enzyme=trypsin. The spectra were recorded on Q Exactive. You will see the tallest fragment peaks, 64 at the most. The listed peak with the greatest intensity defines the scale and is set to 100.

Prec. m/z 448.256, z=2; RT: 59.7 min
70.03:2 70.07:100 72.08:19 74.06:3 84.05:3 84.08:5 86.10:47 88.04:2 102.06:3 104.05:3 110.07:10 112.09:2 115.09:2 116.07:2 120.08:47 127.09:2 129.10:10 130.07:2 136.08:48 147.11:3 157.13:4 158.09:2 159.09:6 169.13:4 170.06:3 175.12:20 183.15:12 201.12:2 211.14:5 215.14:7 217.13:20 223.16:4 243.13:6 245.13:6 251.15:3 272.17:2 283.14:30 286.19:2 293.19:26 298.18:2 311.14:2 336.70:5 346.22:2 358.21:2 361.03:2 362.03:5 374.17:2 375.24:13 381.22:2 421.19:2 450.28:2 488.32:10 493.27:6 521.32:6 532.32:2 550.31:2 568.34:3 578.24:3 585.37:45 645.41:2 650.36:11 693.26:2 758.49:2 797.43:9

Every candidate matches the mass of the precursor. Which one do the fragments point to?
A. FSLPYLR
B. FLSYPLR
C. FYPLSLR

FYPLSLR, choice C. Totals of matched b and y ions: 1 for A, 1 for B and 6 for C.

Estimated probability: 98%
Fragment annotation:
Imm-P 70.07
Imm-L/I 86.10
Imm-R-NH3 112.09
Imm-F 120.08
Imm-Y 136.08
y1-NH3 158.09
y1 175.12
internal-PL-CO 183.15
internal-LS 201.12
internal-PL 211.14
a2 283.14
y5^2+ 293.19
internal-PLS 298.18
b2 311.14
y3-NH3 358.21
y3 375.24
y4 488.32
y5-NH3 568.34
y5 585.37